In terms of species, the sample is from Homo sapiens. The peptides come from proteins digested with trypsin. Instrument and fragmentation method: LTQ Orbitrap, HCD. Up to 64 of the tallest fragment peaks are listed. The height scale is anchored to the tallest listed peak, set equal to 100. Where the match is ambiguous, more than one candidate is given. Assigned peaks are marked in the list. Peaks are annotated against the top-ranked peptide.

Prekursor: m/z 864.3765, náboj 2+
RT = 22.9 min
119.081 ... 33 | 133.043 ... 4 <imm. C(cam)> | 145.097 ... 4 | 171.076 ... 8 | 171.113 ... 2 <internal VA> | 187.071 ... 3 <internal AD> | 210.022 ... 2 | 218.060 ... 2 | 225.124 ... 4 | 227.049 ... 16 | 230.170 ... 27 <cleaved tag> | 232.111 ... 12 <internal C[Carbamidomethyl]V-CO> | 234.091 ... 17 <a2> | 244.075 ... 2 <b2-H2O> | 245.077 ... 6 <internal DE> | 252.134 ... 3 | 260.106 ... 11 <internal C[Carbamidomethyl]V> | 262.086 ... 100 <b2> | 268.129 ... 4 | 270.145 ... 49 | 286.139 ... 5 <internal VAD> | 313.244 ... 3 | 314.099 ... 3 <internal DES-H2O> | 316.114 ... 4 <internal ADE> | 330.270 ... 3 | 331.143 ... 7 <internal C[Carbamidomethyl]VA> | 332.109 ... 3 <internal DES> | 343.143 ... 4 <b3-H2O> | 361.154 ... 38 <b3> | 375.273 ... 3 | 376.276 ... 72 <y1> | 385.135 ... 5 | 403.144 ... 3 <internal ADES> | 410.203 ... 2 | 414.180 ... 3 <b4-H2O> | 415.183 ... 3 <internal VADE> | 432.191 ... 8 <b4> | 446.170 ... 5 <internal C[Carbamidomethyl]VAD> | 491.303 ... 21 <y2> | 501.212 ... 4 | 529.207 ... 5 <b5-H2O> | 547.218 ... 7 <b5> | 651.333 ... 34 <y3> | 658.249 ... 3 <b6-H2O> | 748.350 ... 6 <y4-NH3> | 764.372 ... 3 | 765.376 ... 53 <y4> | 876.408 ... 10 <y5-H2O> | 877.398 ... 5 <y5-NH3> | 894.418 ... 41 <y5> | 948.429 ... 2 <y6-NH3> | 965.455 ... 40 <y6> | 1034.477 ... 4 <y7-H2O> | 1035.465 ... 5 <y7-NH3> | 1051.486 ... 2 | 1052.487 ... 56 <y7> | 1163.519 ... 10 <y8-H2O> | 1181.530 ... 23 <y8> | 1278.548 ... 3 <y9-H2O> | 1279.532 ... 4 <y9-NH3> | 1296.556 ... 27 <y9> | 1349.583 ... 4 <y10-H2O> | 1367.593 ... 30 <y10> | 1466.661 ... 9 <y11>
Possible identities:
#1 TC[Carbamidomethyl]VADESAENC[Carbamidomethyl]DK[TMT6plex], probability 0.99
Modifications: carbamidomethylation on C2, carbamidomethylation on C11 and a TMT 6/10/11-plex tag on K13; Mass error: +2.5 ppm; Intensity explained: 83%; Cleavages seen: 11 of 12; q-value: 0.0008; Order taken from the database: T1-C2